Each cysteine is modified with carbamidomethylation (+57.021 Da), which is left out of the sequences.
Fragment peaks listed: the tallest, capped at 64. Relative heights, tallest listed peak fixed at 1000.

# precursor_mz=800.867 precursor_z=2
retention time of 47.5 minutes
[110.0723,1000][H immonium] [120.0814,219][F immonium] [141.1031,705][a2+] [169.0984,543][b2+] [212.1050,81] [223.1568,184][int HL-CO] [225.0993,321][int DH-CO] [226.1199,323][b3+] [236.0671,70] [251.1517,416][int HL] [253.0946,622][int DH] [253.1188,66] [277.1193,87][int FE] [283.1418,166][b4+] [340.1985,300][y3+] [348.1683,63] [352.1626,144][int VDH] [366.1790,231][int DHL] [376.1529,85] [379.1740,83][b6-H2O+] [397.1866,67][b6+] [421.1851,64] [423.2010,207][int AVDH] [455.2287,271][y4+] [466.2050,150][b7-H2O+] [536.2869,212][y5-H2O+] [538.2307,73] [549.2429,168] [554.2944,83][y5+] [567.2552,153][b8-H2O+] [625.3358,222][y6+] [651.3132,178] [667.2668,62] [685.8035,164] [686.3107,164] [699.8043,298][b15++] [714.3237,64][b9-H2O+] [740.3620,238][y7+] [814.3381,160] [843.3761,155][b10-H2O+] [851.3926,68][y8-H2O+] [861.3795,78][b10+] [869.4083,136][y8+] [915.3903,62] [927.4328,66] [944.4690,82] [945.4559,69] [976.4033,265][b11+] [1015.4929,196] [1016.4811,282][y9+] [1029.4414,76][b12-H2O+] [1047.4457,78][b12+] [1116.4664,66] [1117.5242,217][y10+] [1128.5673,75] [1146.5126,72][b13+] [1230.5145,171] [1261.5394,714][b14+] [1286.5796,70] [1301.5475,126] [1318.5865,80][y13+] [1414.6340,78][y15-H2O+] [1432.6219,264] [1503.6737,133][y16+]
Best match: PAGGGGSTFEDAVDHLA, probability 99%
Formula: C68H101N19O26 | Explained intensity: 79% | Bond coverage: 14 of 16 | Protein match: TBC1 domain family member 25 (TBC1D25, Q3MII6) | Protein positions: 473-489 | Residues whose order the peaks leave open: L16-A17

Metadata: Derived from Homo sapiens. For these spectra the fragmentation method was HCD.